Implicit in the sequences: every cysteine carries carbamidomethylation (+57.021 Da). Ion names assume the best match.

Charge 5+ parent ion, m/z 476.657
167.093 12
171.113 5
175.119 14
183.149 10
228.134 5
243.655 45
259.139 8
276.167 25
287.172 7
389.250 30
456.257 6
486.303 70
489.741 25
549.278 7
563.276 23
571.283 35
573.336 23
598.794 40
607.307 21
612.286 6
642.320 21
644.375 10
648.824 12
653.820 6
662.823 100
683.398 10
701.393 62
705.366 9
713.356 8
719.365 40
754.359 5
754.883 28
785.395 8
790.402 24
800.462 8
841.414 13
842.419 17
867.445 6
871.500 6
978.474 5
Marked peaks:
y1	175.12
y2	276.17
y3	389.25
y4	486.30
y4 2+	243.66
y5	573.34
y5 2+	287.17
y6	644.38
y7	701.39
y8	800.46
y9	871.50
b4	456.26
b5	571.28
b6	642.32
b7	713.36
b9	841.41
b10	978.47
b10 2+	489.74
b11 2+	563.28
b12 2+	598.79
b13 2+	662.82
b14 2+	719.37
b15 2+	754.88
b16 2+	790.40
y2-NH3	259.14
b13-H2O 2+	653.82
internal-AV	171.11
internal-AVG	228.13
ID: LRDADAAAGHFAQIAAVGASPITR
Estimated probability: 99%
Modified residues: none; Matched intensity: 85%; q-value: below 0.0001; Observed mass: 2378.249 Da; Order not shown by the fragments: L1-A4, A8-G9

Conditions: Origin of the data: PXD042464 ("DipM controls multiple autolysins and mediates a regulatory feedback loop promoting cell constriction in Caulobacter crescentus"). Source organism: Caulobacter vibrioides. Enzyme: trypsin. Setup: Q Exactive Plus, HCD.